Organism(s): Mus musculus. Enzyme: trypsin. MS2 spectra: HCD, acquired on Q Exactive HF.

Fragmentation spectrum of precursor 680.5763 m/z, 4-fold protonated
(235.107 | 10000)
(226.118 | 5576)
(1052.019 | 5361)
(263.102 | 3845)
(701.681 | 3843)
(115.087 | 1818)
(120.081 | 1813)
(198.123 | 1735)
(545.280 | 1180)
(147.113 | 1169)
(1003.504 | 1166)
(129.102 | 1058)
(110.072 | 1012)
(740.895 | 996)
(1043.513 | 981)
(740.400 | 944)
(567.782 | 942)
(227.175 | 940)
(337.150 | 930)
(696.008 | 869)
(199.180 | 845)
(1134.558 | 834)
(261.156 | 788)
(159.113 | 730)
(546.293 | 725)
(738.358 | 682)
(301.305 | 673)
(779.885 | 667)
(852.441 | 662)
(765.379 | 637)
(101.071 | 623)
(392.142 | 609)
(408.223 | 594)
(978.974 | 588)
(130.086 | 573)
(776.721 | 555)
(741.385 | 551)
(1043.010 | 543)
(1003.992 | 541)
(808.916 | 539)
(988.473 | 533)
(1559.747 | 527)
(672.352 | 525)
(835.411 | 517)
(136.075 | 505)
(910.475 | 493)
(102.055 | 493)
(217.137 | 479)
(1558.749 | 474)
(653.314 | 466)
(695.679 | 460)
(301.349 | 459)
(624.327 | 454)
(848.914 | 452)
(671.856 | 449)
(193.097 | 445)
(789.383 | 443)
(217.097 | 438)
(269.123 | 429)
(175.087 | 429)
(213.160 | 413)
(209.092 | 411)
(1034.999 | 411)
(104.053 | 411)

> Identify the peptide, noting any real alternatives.
#1 DFEPQPGNMSHPRPWLGLDHFNK - near certain

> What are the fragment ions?
101.071 is immonium Q; 102.055 is immonium E; 104.053 is immonium M; 110.072 is immonium H; 120.081 is immonium F; 129.102 is y1-H2O; 130.086 is y1-NH3; 147.113 is y1; 198.123 is int PQ-CO; 226.118 is int PQ; 235.107 is a2; 261.156 is y2; 263.102 is b2; 269.123 is int PGN; 392.142 is b3; 408.223 is y3; 545.280 is y4; 701.681 is y18 3+; 740.400 is y12 2+; 776.721 is y20 3+; 808.916 is y13 2+; 852.441 is y14 2+; 1003.504 is y17 2+; 1043.010 is y18-H2O 2+; 1043.513 is y18-NH3 2+; 1052.019 is y18 2+

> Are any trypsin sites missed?
No missed cleavages.

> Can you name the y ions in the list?
y1, y2, y3, y4, y12, y13, y14, y17, y18 and y20.

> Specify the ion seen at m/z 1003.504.
Peak m/z 1003.504 -> y17 2+: the last 17 residues (GNMSHPRPWLGLDHFNK), charge 2+.

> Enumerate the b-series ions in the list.
b2 and b3.